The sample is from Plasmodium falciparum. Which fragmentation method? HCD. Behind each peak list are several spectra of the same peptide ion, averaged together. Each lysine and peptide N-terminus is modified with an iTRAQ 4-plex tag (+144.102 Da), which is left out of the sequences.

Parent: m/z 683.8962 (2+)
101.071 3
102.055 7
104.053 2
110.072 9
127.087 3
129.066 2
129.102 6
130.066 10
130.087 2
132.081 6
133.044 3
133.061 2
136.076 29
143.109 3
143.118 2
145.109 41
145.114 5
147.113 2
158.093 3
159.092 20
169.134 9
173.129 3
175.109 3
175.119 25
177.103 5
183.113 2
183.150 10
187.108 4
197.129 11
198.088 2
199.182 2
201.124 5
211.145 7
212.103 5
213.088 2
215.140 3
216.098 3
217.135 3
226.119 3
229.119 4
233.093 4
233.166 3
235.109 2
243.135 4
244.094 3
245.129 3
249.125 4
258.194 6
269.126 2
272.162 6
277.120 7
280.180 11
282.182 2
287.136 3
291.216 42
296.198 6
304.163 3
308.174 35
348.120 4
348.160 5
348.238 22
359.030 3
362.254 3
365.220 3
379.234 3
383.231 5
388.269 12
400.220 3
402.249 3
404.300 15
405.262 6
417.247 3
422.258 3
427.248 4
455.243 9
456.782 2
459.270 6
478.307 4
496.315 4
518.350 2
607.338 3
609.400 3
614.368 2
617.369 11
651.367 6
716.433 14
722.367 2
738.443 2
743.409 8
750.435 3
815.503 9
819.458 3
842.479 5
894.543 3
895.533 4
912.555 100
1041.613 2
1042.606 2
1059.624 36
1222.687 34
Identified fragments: 175.119: y1+; 304.163: y2+; 417.247: y3+; 617.369: y5+; 716.433: y6+; 815.503: y7+; 912.555: y8+; 456.782: y8++; 1059.624: y9+; 308.174: b1+; 455.243: b2+; 651.367: b4+; 750.435: b5+; 158.093: y1-NH3+; 287.136: y2-NH3+; 400.220: y3-NH3+; 894.543: y8-H2O+; 895.533: y8-NH3+; 1041.613: y9-H2O+; 1042.606: y9-NH3+; 819.458: b6-H2O+; 280.180: a1+; 427.248: a2+; 169.134: internal-PV-CO; 173.129: internal-SL-CO; 183.113: internal-SL-H2O; 187.108: internal-VS; 197.129: internal-PV; 201.124: internal-SL; 215.140: internal-LE-CO; 217.135: internal-FP-CO; 243.135: internal-LE; 245.129: internal-FP; 296.198: internal-PVV; 383.231: internal-PVVS; 496.315: internal-PVVSL; 609.400: internal-PVVSLL; 102.055: E immonium; 136.076: Y immonium; 145.109: tag ion
Best candidate: YFPVVSLLER
Confidence in the match: 0.99
Next best: none
Elemental formula: C63[13C]3H103N14[15N]O16; Residues whose order the peaks leave open: S6-L7